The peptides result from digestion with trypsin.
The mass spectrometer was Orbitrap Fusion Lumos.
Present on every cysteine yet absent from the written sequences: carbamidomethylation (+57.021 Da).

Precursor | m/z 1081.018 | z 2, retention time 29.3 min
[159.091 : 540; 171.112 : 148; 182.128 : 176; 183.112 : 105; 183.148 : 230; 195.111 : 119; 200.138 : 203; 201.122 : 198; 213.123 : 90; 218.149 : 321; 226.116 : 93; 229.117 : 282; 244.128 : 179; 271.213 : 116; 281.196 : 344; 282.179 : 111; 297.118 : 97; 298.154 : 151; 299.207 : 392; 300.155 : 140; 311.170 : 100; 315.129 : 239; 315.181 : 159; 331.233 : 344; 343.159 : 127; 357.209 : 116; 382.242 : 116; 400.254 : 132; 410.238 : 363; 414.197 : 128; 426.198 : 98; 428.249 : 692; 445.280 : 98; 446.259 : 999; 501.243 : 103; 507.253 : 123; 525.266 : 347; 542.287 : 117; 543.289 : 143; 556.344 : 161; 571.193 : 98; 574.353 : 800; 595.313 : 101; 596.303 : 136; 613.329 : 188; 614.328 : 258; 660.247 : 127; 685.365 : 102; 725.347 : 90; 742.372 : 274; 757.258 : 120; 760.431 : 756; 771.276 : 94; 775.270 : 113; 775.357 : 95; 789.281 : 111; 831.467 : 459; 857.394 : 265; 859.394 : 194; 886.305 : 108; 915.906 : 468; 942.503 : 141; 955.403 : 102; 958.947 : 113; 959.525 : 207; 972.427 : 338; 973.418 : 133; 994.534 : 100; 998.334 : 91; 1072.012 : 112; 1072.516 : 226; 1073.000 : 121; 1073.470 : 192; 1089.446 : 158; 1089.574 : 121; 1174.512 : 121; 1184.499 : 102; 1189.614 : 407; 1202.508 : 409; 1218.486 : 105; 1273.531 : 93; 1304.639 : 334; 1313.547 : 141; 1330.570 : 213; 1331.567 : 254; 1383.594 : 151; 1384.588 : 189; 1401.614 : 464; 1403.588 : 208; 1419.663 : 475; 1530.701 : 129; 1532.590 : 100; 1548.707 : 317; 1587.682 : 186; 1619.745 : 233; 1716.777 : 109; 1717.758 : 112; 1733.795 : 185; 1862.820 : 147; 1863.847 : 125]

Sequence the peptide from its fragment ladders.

Neutral precursor mass: 2160.021 Da, from m/z 1081.018 at charge 2+.

For the y series, read from the C-terminus and start from water plus a proton (19.018):
y2 218.149: +199.131 = a gap that fits A + K (order open)
y3 331.233: +113.084 = L/I
y4 446.259: +115.026 = D
y5 574.353: +128.094 = K
y6 760.431: +186.078 = W
y7 831.467: +71.036 = A
y8 959.525: +128.058 = Q
y10 1189.614: +230.089 = a gap that fits E + T, or M + V (order open)
y11 1304.639: +115.025 = D
y12 1419.663: +115.024 = D
y13 1548.707: +129.044 = E
y14 1619.745: +71.038 = A
y15 1733.795: +114.050 = N
y16 1862.820: +129.025 = E
From the last y ion to the intact peptide (MH+): 298.21 = an unassigned stretch

From a start of one proton (1.007), the b ions read from the N-terminal end:
b2 200.138: +199.131 = a gap that fits A + K (order open)
b3 299.207: +99.069 = V
b4 428.249: +129.042 = E
b5 542.287: +114.038 = N
b6 613.329: +71.042 = A
b7 742.372: +129.043 = E
b8 857.394: +115.022 = D
b9 972.427: +115.033 = D
b10 1073.470: +101.043 = T
b11 1202.508: +129.038 = E
b12 1330.570: +128.062 = Q
b13 1401.614: +71.044 = A
b14 1587.682: +186.068 = W

Together the steps give <199.131>VENAEDDTEQAWKDL<199.131>, with each open stretch written as its mass. I and L are not distinguished.

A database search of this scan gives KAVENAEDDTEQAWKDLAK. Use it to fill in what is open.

Gap 199.131 -> KA (199.132)
Gap 199.131 -> AK (199.132)
Calculated mass 2160.033 Da; observed 2160.021 Da.

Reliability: high
Peak identities:
159.091 imm W
171.112 internal AV
182.128 b2-H2O
183.112 b2-NH3
200.138 b2
201.122 y2-NH3
218.149 y2
229.117 internal VE
244.128 internal KD
271.213 a3
281.196 b3-H2O
282.179 b3-NH3
297.118 internal ENA-H2O
299.207 b3
300.155 internal AVE
315.129 internal ENA
315.181 internal WK
331.233 y3
343.159 internal VEN
357.209 internal KDL
400.254 a4
410.238 b4-H2O
414.197 internal AVEN
428.249 b4
446.259 y4
501.243 internal AWKD
525.266 b5-NH3
542.287 b5
543.289 internal WKDL
556.344 y5-H2O
574.353 y5
595.313 y10(2+)
596.303 b6-NH3
613.329 b6
725.347 b7-NH3
742.372 b7
760.431 y6
831.467 y7
857.394 b8
915.906 b16(2+)
942.503 y8-NH3
955.403 b9-NH3
959.525 y8
972.427 b9
1072.012 p-H2O(2+)
1072.516 p-NH3(2+)
1073.470 b10
1174.512 a11
1184.499 b11-H2O
1189.614 y10
1202.508 b11
1304.639 y11
1313.547 b12-NH3
1330.570 b12
1331.567 b12 isotope
1383.594 b13-H2O
1384.588 b13-NH3
1401.614 b13
1419.663 y12
1530.701 y13-H2O
1548.707 y13
1587.682 b14
1619.745 y14
1716.777 y15-NH3
1733.795 y15
1862.820 y16